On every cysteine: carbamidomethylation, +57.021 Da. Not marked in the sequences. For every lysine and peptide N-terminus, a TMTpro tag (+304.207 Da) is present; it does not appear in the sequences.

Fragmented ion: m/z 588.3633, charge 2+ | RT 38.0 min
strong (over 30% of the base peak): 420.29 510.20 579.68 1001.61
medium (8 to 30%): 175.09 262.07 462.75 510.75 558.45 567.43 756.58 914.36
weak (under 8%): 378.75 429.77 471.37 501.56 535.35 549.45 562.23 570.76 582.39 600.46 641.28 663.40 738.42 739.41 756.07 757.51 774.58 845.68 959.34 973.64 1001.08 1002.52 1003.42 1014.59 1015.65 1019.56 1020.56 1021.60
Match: DIQLARR (confidence 80%); something else (confidence 20%)
Observed mass: 1174.712 Da
Peak annotations:
175.09  y1
378.75  y6^2
420.29  b1
579.68  precursor-H2O^2
739.41  y6-NH3
756.58  y6
774.58  b4
845.68  b5
973.64  a6
1001.61  b6
1002.52  b6 13C

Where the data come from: Sampled organism(s): Mus musculus. Conditions of this sample: material: retina; mixed conditions: nine mouse strains at 4, 12 and 18 months, both sexes, plus pooled carrier channel. The peptides come from proteins digested with trypsin. For these measurements the instrument was Orbitrap Eclipse and fragmentation was done by CID. Fragment tolerance: 0.5 m/z.